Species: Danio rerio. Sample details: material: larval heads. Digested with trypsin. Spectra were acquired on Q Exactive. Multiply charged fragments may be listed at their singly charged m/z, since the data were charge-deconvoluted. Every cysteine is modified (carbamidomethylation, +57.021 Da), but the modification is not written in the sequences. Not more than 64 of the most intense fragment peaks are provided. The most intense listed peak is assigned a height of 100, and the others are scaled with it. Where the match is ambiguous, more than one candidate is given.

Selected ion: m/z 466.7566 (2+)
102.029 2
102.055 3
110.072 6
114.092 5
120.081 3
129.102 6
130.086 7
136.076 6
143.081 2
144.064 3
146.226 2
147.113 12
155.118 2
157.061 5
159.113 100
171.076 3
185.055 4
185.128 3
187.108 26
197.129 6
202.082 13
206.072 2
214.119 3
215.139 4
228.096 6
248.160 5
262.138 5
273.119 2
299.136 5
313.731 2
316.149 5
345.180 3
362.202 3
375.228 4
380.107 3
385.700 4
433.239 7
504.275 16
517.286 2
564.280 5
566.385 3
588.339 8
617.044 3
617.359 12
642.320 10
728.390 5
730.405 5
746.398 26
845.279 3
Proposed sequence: SVELAANTK - near certain, 99%
Modifications: none | Monoisotopic mass: 931.4975 Da | Share of listed intensity explained: 64% | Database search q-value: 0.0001 | From protein: transketolase (tktb, Q6PHI8) | Position in protein: 460-468 | Taxon: Danio rerio | Neutral mass: 931.499 Da | Residues the ladder does not order: S1-V2
What each peak is:
- immonium E, 102.06
- y1-H2O, 129.10
- y1-NH3, 130.09
- int(AA), 143.08
- y1, 147.11
- a2, 159.11
- int(LA), 185.13
- b2, 187.11
- y2, 248.16
- b3, 316.15
- y3-NH3, 345.18
- y3, 362.20
- y4, 433.24
- y5, 504.28
- y6, 617.36
- y7-H2O, 728.39
- y7, 746.40